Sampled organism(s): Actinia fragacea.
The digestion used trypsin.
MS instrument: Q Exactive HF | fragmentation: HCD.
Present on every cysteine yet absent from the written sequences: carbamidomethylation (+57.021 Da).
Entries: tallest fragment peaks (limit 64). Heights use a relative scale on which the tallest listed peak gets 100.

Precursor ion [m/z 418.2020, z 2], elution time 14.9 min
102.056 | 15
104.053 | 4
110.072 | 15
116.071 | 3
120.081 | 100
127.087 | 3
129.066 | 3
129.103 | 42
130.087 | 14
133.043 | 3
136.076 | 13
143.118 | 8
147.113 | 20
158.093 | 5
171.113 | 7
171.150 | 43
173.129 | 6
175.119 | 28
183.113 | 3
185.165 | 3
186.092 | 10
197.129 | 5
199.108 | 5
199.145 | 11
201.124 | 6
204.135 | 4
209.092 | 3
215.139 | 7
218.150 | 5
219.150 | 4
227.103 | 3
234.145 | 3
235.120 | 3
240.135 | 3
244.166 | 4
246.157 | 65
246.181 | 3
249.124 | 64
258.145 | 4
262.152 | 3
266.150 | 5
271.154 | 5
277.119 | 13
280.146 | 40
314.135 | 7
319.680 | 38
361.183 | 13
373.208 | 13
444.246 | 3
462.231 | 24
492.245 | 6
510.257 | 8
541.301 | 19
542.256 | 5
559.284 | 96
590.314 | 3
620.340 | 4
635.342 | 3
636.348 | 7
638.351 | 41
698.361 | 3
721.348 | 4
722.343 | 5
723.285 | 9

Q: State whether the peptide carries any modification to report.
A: Negative.

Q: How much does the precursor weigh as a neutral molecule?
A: Evaluating 2 × (m/z − 1.00728) gives 834.389 Da.

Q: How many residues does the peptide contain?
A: 7 residues in total.

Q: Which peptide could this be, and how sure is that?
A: FEPTDAR [high]

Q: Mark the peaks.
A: 102.056 [immonium E], 120.081 [immonium F], 158.093 [y1-NH3+], 171.113 [int. PT-CO], 175.119 [y1+], 199.108 [int. PT], 209.092 [int. EP-H2O], 227.103 [int. EP], 246.157 [y2+], 249.124 [a2+], 277.119 [b2+], 280.146 [y5++], 314.135 [int. PTD], 361.183 [y3+], 462.231 [y4+], 542.256 [y5-NH3+], 559.284 [y5+]

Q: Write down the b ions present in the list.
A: b2.